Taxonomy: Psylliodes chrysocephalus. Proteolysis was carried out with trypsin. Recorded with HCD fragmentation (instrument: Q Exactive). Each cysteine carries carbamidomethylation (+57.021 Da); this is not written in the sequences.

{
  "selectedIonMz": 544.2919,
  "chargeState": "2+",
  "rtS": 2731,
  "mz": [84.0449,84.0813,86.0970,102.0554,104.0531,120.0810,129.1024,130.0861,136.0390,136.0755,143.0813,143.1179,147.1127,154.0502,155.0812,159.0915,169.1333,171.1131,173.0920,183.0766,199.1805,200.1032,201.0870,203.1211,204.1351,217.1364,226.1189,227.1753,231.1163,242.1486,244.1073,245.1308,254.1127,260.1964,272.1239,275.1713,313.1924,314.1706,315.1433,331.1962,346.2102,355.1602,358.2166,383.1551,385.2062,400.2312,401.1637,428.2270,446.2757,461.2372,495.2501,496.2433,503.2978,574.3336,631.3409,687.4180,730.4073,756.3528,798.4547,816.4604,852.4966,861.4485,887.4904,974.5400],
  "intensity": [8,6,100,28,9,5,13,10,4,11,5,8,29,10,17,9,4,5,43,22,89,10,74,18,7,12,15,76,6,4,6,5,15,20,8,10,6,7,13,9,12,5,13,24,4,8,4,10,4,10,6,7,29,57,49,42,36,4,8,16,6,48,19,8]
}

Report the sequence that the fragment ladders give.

The 2+ precursor at m/z 544.2919 corresponds to a neutral mass of 1086.569 Da.

From a start of water plus a proton (19.018), the y ions read from the C-terminal end:
y1 147.1127: +128.0949 = K
y2 260.1964: +113.0837 = L/I
y3 446.2757: +186.0793 = W
y4 503.2978: +57.0221 = G
y5 574.3336: +71.0358 = A
y6 687.4180: +113.0844 = L/I
y7 816.4604: +129.0424 = E
y8 887.4904: +71.0300 = A
MH+ exceeds the last y ion by 200.09, corresponding to a gap, perhaps A + E

b-ion series, N-terminus onward, starting at 1.007 (a proton):
b2 201.0870: +200.0797 = a gap, perhaps A + E
b3 272.1239: +71.0369 = A
b4 401.1637: +129.0398 = E

These steps get as far as [200.0797]AELAGWLK, leaving the gaps open. Leu and Ile weigh the same, so both are written L.

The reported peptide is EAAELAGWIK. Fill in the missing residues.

Gap 200.0797 -> EA (200.080)
Calculated mass 1086.571 Da; observed 1086.569 Da.

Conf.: near certain, 99%
Annotated peaks:
immonium E-H2O 84.0449
immonium K-NH3 84.0813
immonium L/I 86.0970
a1 102.0554
y1-H2O 129.1024
y1-NH3 130.0861
internal AA 143.0813
y1 147.1127
immonium W 159.0915
a2 173.0920
b2-H2O 183.0766
b2 201.0870
internal LAG 242.1486
internal GW 244.1073
b3-H2O 254.1127
y2 260.1964
b3 272.1239
internal AEL 314.1706
internal AGW 315.1433
b4-H2O 383.1551
internal AAEL 385.2062
b4 401.1637
internal LAGW 428.2270
y3 446.2757
b5-H2O 496.2433
y4 503.2978
y5 574.3336
y6 687.4180
y7-H2O 798.4547
y7 816.4604
y8 887.4904